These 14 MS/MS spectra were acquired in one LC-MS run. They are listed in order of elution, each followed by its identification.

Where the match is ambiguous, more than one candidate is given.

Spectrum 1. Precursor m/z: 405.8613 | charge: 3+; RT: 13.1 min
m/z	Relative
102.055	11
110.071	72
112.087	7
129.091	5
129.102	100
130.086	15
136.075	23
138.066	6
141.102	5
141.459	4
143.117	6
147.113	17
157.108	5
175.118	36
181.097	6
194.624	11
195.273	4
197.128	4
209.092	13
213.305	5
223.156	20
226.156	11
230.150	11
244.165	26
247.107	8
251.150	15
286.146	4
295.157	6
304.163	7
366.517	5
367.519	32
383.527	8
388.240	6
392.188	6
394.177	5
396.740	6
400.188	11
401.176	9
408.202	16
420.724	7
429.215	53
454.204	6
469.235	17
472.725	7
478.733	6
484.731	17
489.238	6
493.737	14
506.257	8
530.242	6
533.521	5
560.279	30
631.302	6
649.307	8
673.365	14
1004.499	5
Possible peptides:
1) DREPEREER, highly likely, 90%
Assigned peaks: y1 = 175.118, y8+++ = 367.519, y6++ = 408.202, E immonium = 102.055, prec-NH3+++ = 400.188, b3 = 401.176, y7++ = 472.725, R-NH3 immonium = 112.087, y2 = 304.163, y4++ = 295.157, b6++ = 392.188, y1-H2O = 157.108, y2-H2O = 286.146

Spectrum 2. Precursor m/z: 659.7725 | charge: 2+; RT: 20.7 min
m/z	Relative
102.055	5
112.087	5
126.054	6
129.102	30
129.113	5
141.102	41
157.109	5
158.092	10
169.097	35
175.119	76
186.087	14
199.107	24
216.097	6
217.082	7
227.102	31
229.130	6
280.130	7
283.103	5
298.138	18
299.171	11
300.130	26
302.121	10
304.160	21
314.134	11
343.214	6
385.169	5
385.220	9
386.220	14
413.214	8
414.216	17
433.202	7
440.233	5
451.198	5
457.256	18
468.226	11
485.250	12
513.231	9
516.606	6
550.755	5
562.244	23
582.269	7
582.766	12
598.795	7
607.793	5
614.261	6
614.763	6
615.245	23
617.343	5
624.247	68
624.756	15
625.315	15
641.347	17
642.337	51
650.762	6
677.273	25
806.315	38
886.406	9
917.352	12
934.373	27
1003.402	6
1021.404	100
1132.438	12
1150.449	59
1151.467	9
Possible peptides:
1) APESQEDEEER, almost certain, 99%
Assigned peaks: y8 = 1021.404, y1 = 175.119, y10++ = 624.247, y9 = 1150.449, a2 = 141.102, y6 = 806.315, b2 = 169.097, PE internal = 227.102, y7 = 934.373, y5 = 677.273, PE-CO internal = 199.107, y4 = 562.244, y10-H2O++ = 615.245, y2 = 304.160, b3 = 298.138, y9-H2O = 1132.438, y7-NH3 = 917.352, PES internal = 314.134, y1-NH3 = 158.092, b5 = 513.231, b3-H2O = 280.130, y3 = 433.202, ES internal = 217.082, SQ internal = 216.097, y8-H2O = 1003.402, prec-H2O++ = 650.762, E immonium = 102.055, b4 = 385.169, R-NH3 immonium = 112.087, y1-H2O = 157.109, R immonium = 129.113

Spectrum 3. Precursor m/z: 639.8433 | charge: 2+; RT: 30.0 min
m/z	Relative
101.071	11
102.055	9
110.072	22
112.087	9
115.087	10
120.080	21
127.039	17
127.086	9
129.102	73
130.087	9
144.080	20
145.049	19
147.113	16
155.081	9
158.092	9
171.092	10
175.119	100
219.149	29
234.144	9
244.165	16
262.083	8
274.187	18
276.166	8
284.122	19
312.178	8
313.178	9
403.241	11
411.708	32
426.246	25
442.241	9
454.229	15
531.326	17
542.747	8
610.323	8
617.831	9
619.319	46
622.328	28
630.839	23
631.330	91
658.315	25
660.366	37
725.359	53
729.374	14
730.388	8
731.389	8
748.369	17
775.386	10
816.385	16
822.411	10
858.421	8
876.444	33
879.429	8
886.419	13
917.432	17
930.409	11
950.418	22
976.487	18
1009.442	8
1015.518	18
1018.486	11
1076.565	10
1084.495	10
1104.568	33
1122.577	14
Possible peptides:
1) FVRTDEKVER, almost certain, 99%
Assigned peaks: y1 = 175.119, prec-NH3++ = 631.330, b5 = 619.319, y5 = 660.366, b9 = 1104.568, b7 = 876.444, a2 = 219.149, prec-H2O++ = 630.839, F immonium = 120.080, y8-NH3 = 1015.518, y4 = 531.326, b6 = 748.369, b3 = 403.241, y6 = 775.386, a9 = 1076.565, y1-NH3 = 158.092, E immonium = 102.055, R-NH3 immonium = 112.087, y7-H2O = 858.421

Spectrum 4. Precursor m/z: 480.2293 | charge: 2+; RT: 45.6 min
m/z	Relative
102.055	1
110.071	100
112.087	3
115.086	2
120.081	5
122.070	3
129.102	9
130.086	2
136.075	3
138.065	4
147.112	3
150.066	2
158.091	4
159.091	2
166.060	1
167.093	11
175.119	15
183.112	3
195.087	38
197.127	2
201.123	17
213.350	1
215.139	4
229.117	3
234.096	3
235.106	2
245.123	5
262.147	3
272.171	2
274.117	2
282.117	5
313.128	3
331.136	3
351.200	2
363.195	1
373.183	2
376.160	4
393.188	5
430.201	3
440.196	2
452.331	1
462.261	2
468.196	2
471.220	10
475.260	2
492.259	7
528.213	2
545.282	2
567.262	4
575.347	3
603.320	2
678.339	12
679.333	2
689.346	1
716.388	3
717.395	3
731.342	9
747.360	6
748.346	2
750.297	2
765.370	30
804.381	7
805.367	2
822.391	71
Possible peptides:
1) HGSWVMSR, almost certain, 99%
Assigned peaks: H immonium = 110.071, y7 = 822.391, b2 = 195.087, y6 = 765.370, y1 = 175.119, y5 = 678.339, a2 = 167.093, prec-H2O++ = 471.220, y7-H2O = 804.381, y4 = 492.259, y6-H2O = 747.360, b3 = 282.117, y3 = 393.188, y2-NH3 = 245.123, y1-NH3 = 158.091, y3-NH3 = 376.160, b5 = 567.262, GSW-H2O internal = 313.128, y2 = 262.147, GSW internal = 331.136, R-NH3 immonium = 112.087, W immonium = 159.091, b4 = 468.196, SW internal = 274.117, SWV internal = 373.183, y7-NH3 = 805.367, y6-NH3 = 748.346

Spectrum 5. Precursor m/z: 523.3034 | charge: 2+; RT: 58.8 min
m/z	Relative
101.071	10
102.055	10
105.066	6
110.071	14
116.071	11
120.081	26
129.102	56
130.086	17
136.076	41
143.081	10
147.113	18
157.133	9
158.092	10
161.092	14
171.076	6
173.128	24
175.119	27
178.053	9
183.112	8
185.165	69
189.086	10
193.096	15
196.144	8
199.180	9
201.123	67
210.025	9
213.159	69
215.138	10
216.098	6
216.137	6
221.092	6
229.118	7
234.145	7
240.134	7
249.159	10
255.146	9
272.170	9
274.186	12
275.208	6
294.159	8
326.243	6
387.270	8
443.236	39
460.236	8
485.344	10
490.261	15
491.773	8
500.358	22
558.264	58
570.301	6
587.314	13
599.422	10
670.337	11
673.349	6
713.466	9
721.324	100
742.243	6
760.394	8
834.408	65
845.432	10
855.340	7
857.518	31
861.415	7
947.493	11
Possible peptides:
1) STGSNVILVR, highly likely, 90%
Assigned peaks: y8 = 857.518, y1 = 175.119, y4 = 500.358, a2 = 161.092, y2 = 274.186, y5 = 599.422, y1-NH3 = 158.092, b2 = 189.086, y6 = 713.466, y3 = 387.270, b2-H2O = 171.076

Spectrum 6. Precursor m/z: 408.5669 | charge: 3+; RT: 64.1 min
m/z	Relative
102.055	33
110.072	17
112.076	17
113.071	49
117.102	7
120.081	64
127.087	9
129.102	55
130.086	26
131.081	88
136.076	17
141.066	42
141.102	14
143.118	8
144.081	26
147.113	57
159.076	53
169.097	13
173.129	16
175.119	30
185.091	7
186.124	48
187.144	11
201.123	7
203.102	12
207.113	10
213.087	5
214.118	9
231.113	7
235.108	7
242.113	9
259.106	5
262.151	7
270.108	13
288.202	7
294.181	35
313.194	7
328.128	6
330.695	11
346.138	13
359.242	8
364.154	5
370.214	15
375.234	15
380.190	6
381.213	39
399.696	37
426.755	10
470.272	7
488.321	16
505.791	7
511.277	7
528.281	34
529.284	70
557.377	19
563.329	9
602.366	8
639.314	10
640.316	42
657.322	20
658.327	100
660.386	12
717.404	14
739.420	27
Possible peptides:
1) NVASLGGHIISR, almost certain, 99%
Assigned peaks: a2 = 186.124, y1 = 175.119, y7 = 739.420, H immonium = 110.072, y4 = 488.321, y7++ = 370.214, y3 = 375.234, y8++ = 426.755, b2 = 214.118, y5++ = 313.194, y9++ = 470.272, y10++ = 505.791, y2 = 262.151

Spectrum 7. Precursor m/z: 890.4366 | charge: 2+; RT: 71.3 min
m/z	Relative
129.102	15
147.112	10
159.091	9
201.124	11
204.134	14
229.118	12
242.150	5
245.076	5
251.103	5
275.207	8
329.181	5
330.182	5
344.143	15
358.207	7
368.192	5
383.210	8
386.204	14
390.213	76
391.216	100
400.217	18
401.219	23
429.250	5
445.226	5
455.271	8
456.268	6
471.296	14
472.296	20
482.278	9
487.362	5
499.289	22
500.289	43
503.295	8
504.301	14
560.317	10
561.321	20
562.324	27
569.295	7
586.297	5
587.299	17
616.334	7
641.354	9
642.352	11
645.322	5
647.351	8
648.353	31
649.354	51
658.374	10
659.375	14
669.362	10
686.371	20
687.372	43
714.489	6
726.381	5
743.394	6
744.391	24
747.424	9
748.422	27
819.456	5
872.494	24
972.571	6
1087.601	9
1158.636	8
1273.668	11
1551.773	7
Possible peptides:
1) VEDYDADEEVQLVKK, highly likely, 90%
Assigned peaks: y1-H2O = 129.102, b3 = 344.143, b2 = 229.118, a2 = 201.124, y11 = 1273.668, y1 = 147.112, y9 = 1087.601, y2 = 275.207, y10 = 1158.636, y13 = 1551.773, y6 = 714.489, y8 = 972.571, y4 = 487.362

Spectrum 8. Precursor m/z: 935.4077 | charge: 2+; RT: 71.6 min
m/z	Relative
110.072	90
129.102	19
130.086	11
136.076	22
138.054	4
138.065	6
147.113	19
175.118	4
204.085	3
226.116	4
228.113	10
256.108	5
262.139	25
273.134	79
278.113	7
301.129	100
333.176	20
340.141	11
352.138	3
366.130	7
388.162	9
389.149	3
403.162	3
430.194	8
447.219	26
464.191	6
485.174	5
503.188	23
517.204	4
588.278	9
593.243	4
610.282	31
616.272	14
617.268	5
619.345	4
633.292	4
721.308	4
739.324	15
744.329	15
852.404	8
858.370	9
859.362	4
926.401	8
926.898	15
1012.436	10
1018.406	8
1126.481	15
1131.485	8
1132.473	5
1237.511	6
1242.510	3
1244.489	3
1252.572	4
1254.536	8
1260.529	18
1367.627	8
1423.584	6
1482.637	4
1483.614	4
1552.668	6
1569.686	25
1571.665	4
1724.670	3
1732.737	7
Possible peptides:
1) HYSDLQNC(cam)LEYNADK, almost certain, 99%
Assigned peaks: b2 = 301.129, H immonium = 110.072, a2 = 273.134, y5 = 610.282, y4 = 447.219, y2 = 262.139, y13 = 1569.686, b4 = 503.188, Y immonium = 136.076, y3 = 333.176, y1-H2O = 129.102, y1 = 147.113, b10 = 1260.529, prec-NH3++ = 926.898, y6 = 739.324, b6 = 744.329, y9 = 1126.481, b5 = 616.272, y1-NH3 = 130.086, y8 = 1012.436, b3 = 388.162, a5 = 588.278, b7 = 858.370, y4-NH3 = 430.194, b8 = 1018.406, prec-H2O++ = 926.401, y10 = 1254.536, b9 = 1131.485, y11 = 1367.627, y7 = 852.404, YSD internal = 366.130, YN internal = 278.113, y14 = 1732.737, b11 = 1423.584, y10-NH3 = 1237.511, y13-NH3 = 1552.668, b4-H2O = 485.174, y6-H2O = 721.308, y12 = 1482.637, NC(cam)LE internal = 517.204, b10-H2O = 1242.510, C(cam)LE internal = 403.162

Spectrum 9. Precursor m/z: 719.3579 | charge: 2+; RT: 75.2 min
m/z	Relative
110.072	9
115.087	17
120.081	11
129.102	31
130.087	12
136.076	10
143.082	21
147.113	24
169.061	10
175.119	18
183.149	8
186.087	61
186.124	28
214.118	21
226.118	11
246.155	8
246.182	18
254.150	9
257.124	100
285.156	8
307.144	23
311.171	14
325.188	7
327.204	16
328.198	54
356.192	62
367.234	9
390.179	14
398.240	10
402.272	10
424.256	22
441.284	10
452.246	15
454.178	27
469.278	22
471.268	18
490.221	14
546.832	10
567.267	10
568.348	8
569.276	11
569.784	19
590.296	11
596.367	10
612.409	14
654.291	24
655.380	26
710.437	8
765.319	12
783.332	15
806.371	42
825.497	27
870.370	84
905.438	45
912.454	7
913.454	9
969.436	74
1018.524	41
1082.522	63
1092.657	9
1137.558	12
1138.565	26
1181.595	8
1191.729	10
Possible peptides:
1) AANVLVSESLM(ox)C(cam)K, almost certain, 99%
Assigned peaks: b3 = 257.124, y7 = 870.370, y8 = 969.436, y9 = 1082.522, b4 = 356.192, AN internal = 186.087, a4 = 328.198, y8-CH4SO = 905.438, y7-CH4SO = 806.371, y9-CH4SO = 1018.524, y1-H2O = 129.102, NV-CO internal = 186.124, y3 = 454.178, b7 = 655.380, y1 = 147.113, y5 = 654.291, y2 = 307.144, b5 = 469.278, b2 = 143.082, NV internal = 214.118, a2 = 115.087, NVL internal = 327.204, y6 = 783.332, b5-NH3 = 452.246, y3-CH4SO = 390.179, y1-NH3 = 130.087, y6-H2O = 765.319, y5-CH4SO = 590.296, y4 = 567.267, ANVL internal = 398.240, a5 = 441.284, b6 = 568.348, ANV internal = 285.156, y10 = 1181.595

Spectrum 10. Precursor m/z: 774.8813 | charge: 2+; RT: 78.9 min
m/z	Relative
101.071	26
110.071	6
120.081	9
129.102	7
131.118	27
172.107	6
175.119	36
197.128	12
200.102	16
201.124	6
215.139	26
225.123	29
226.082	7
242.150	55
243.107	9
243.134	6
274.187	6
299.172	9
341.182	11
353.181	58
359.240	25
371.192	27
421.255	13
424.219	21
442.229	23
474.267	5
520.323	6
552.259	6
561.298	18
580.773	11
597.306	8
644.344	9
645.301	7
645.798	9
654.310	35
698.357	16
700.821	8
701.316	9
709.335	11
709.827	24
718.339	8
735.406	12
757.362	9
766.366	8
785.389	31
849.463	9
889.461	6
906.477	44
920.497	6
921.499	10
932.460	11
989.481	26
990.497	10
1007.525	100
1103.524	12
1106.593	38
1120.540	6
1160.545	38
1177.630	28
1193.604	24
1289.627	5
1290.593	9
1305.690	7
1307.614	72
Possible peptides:
1) IQFGNGFSHSDALR, almost certain, 99%
Assigned peaks: y12 = 1307.614, b2 = 242.150, y11 = 1160.545, y1 = 175.119, y12++ = 654.310, y7 = 785.389, b2-NH3 = 225.123, Q immonium = 101.071, y9 = 989.481, y3 = 359.240, y13-NH3++ = 709.827, y5 = 561.298, y6 = 698.357, y10 = 1103.524, y13-H2O++ = 709.335, y8 = 932.460, y11++ = 580.773, F immonium = 120.081, y12-NH3 = 1290.593, y12-NH3++ = 645.798, y13++ = 718.339, prec-NH3++ = 766.366, y12-H2O++ = 645.301, H immonium = 110.071, y10++ = 552.259, y4 = 474.267
Probably co-isolated: EIQAVTGNSQVFVR, 2+, precursor 774.41. Ions: b2 = 243.134, y2 = 274.187, b3 = 371.192, y3 = 421.255, b4 = 442.229, y4 = 520.323, y8 = 906.477, y9 = 1007.525, y10 = 1106.593, y11 = 1177.630, y12 = 1305.690

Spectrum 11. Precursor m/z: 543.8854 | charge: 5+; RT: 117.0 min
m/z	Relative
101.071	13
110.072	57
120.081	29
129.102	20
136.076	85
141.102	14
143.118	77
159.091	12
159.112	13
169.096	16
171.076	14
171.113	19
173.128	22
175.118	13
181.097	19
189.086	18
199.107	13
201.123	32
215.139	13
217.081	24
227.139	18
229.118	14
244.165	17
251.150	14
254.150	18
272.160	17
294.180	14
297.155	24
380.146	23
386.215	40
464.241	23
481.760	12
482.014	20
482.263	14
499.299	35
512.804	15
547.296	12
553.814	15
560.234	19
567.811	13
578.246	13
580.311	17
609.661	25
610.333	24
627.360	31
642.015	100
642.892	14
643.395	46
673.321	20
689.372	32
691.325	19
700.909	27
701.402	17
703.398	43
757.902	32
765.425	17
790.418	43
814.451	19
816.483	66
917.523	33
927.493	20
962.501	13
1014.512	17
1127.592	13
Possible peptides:
1) TDYPTLTPAQLHHLLSHYQLGPGR, almost certain, 99%
Assigned peaks: y17+++ = 642.015, Y immonium = 136.076, LG-CO internal = 143.118, H immonium = 110.072, y7 = 790.418, y4 = 386.215, y5 = 499.299, y13++ = 757.902, y12++ = 689.372, LS internal = 201.123, y6 = 627.360, y16+++ = 609.661, PAQ internal = 297.155, y6-NH3 = 610.333, b2 = 217.081, y8++ = 464.241, b3 = 380.146, LS-CO internal = 173.128, y8 = 927.493, b6-H2O = 673.321, b5-H2O = 560.234, PT-H2O internal = 181.097, b6 = 691.325, LG internal = 171.113, y14++ = 814.451, a2 = 189.086, y9 = 1014.512, PA internal = 169.096, PA-CO internal = 141.102, LH internal = 251.150, PT internal = 199.107, y10 = 1127.592, TL internal = 215.139, Q immonium = 101.071, b5 = 578.246, y1 = 175.118, PAQLH internal = 547.296

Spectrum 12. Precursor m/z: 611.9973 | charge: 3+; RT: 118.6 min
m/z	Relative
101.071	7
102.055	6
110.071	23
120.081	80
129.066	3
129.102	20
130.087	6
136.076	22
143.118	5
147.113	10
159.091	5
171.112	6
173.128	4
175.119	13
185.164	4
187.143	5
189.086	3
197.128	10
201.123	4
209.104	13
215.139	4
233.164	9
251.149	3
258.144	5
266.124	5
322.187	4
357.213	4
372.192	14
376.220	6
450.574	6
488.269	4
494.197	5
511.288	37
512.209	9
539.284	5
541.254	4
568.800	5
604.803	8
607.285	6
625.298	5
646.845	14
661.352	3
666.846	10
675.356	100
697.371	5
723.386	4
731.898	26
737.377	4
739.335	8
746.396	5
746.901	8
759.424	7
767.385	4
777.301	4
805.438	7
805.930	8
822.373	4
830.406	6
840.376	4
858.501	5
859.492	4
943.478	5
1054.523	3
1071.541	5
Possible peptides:
1) (pyro)-QIFLGGVDKRTQFWR, almost certain, 99%
Assigned peaks: y11++ = 675.356, F immonium = 120.081, y7++ = 511.288, y12++ = 731.898, y10++ = 646.845, b3 = 372.192, y1 = 175.119, a2 = 197.128, y11-NH3++ = 666.846, y13++ = 805.438, Q immonium = 101.071, LG internal = 171.112, W immonium = 159.091, LG-CO internal = 143.118, y8++ = 568.800, y12+++ = 488.269, y5 = 737.377, y12-NH3++ = 723.386
Probably co-isolated: AHTDSLNTLVALHQLYQYTQK, 4+, precursor 611.82. Ions: y1 = 147.113, b2 = 209.104, y3 = 376.220, b5 = 512.209, y4 = 539.284, b7 = 739.335, y6 = 830.406, y8 = 1071.541

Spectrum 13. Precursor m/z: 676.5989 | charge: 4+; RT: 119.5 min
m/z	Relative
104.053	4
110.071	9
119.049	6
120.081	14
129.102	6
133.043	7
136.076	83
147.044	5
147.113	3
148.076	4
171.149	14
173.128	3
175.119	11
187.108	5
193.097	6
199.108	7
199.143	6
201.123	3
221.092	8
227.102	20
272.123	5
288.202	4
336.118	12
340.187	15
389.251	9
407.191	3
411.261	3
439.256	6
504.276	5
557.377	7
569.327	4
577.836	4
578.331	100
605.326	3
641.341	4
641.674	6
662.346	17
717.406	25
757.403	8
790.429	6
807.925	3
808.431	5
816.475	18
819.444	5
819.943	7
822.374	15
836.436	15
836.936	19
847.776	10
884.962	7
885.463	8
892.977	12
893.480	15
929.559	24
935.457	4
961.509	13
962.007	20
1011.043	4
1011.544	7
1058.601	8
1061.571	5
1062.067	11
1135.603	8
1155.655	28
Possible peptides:
1) YGDVFTVHLGPRPVVMLC(cam)GTDTIR, almost certain, 99%
Assigned peaks: Y immonium = 136.076, y17++ isotope = 962.007, y15++ isotope = 836.936, y6 = 662.346, y15++ = 836.436, y16++ isotope = 893.480, y7 = 822.374, F immonium = 120.081, y17++ = 961.509, b3 = 336.118, y16++ = 892.977, y19++ isotope = 1062.067, y1 = 175.119, H immonium = 110.071, y3 = 389.251, b16++ isotope = 885.463, b2 = 221.092, y18++ isotope = 1011.544, b15++ isotope = 819.943, C(cam) immonium = 133.043, b16++ = 884.962, a2 = 193.097, y17+++ isotope = 641.674, b15++ = 819.444, GDV internal = 272.123, y19++ = 1061.571, y4 = 504.276, y14++ isotope = 808.431, y18++ = 1011.043, y8 = 935.457, M immonium = 104.053, y2 = 288.202, y17+++ = 641.341, y14++ = 807.925, y5 = 605.326

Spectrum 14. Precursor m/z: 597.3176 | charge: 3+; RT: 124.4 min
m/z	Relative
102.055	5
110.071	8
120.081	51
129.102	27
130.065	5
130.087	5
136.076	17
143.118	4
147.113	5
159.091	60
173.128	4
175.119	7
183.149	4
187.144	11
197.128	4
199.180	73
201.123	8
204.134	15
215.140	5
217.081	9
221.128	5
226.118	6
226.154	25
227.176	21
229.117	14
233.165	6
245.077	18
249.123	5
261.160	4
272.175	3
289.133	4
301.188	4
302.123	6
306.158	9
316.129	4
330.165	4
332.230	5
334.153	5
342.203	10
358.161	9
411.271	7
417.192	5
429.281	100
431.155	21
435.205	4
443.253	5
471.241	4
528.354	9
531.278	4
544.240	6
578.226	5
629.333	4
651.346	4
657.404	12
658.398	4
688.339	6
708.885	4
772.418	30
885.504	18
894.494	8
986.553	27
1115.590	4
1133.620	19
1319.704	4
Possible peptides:
1) LLDEWFTLDEVPKGK, almost certain, 99%
Assigned peaks: y4 = 429.281, a2 = 199.180, W immonium = 159.091, F immonium = 120.081, y7 = 772.418, y9 = 986.553, y1-H2O = 129.102, PK internal = 226.154, DEW internal = 431.155, b2 = 227.176, y10 = 1133.620, DE internal = 245.077, y8 = 885.504, y2 = 204.134, LD internal = 229.117, TL-CO internal = 187.144, b3 = 342.203, LDE internal = 358.161, y5 = 528.354, DE-CO internal = 217.081, WF-CO internal = 306.158, LD-CO internal = 201.123, y4-H2O = 411.271, LDEW internal = 544.240, y1 = 147.113, WFT-H2O internal = 417.192, FT internal = 249.123, FT-CO internal = 221.128, y8++ = 443.253, y3 = 332.230, TL internal = 215.140, E immonium = 102.055, y1-NH3 = 130.087, WF internal = 334.153, DEWF internal = 578.226, EW internal = 316.129, y11-H2O++ = 651.346, y11 = 1319.704, VP internal = 197.128, b4 = 471.241, TLD internal = 330.165, WFT internal = 435.205

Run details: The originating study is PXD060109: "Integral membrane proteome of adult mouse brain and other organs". Source organism: Mus musculus. The sample: genotype: wild type; material: lung; extract: integral membrane fraction (carbonate-extracted); time: adult. Enzyme: trypsin.